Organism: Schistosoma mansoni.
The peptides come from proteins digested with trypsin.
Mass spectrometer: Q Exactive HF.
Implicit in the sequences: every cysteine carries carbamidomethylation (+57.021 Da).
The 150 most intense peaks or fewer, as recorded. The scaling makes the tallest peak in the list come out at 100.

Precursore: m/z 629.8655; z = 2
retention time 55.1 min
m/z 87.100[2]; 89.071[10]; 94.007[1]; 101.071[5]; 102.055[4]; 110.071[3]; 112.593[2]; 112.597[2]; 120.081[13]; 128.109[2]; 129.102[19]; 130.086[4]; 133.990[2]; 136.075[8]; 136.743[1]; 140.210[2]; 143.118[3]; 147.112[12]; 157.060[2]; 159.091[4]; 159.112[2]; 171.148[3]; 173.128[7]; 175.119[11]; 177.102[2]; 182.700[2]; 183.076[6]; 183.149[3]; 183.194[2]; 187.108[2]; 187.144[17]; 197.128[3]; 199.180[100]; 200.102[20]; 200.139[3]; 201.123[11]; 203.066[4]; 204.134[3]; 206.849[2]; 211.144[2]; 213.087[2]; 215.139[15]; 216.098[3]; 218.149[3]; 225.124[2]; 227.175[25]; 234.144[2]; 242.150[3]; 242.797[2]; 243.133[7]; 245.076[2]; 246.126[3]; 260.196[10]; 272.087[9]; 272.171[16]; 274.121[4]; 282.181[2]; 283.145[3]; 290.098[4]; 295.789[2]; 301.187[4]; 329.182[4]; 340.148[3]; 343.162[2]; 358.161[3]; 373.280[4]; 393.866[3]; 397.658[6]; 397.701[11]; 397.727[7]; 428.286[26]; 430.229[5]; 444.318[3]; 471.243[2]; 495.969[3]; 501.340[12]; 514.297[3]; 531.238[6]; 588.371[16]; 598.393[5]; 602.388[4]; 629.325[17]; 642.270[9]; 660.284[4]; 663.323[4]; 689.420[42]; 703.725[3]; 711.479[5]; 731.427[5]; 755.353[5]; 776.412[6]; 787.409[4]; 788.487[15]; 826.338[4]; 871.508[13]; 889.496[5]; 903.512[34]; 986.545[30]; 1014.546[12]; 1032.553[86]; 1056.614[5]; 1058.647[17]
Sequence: LIEDVTSGALLK
Certainty: 99%
Other possibilities: -
Formula: C56H99N13O19
Calculated monoisotopic mass: 1257.7180 Da
Error: -1.2 ppm
Matched intensity: 52%
Bonds covered: 10 of 11
Precursor neutral mass: 1257.716 Da
Order not shown by the fragments: none
Marked peaks: 199.18 is a2 | 1032.55 is y10 | 689.42 is y7 | 903.51 is y9 | 227.18 is b2 | 129.10 is y1-18 | 588.37 is y6 | 788.49 is y8 | 215.14 is int(IE-28) | 501.34 is y5 | 1014.55 is y10-18 | 147.11 is y1 | 201.12 is int(VT) | 260.20 is y2 | 243.13 is int(IE) | 173.13 is int(VT-28) | 373.28 is y3 | 130.09 is y1-17 | 329.18 is int(SGAL) | 102.06 is imm. E | 358.16 is int(IED) | 216.10 is int(SGA) | 340.15 is int(IED-18) | 242.15 is int(GAL) | 444.32 is y4 | 471.24 is b4 | 245.08 is int(ED) | 225.12 is int(IE-18)
Likely co-fragmented peptide: SDSVCLGIPLAK, 2+, precursor 630.34. Ions: 203.07 is b2 | 218.15 is y2 | 290.10 is b3 | 428.29 is y4 | 598.39 is y6 | 711.48 is y7 | 871.51 is y8